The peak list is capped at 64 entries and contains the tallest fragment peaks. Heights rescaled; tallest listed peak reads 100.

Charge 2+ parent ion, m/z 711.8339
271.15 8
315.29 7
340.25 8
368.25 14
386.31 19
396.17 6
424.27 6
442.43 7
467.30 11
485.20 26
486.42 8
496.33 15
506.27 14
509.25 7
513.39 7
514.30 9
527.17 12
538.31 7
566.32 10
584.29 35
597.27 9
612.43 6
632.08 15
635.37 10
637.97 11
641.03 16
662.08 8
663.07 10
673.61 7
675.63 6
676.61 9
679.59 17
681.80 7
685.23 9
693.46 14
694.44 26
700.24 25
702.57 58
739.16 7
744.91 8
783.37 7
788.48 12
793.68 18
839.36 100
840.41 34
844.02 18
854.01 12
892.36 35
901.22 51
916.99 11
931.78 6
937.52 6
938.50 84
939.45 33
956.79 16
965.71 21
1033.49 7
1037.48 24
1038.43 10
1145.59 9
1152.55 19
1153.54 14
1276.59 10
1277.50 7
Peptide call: AAGADVVGM[+15.9949]EDLMK
Estimated probability: 99%
PTMs: oxidation on M9
Elemental formula: C58H99N15O22S2
Precursor error: +0.1 ppm
Backbone bonds with an ion: 11 of 13
Measured neutral mass: 1421.653 Da
Residues the ladder does not order: G8-M9, D11-L12
Labelled peaks: [(271.15, "b4"), (368.25, "b5-H2O"), (467.30, "b6-H2O"), (485.20, "b6"), (506.27, "y4"), (566.32, "b7-H2O"), (584.29, "b7"), (612.43, "y11++"), (635.37, "y5"), (641.03, "y12++"), (676.61, "y13++"), (702.57, "precursor-H2O++"), (788.48, "b9"), (839.36, "y7"), (840.41, "y7 isotope"), (938.50, "y8"), (939.45, "y8 isotope"), (1037.48, "y9"), (1038.43, "y9 isotope"), (1145.59, "b12"), (1152.55, "y10"), (1153.54, "y10 isotope"), (1276.59, "b13"), (1277.50, "b13 isotope")]

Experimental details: Organisms in this study: Bathymodiolus thermophilus and Bathymodiolus azoricus. The sample: material: gill tissue. Proteins were digested with trypsin. MS2 resolution: low (0.5 m/z tolerance).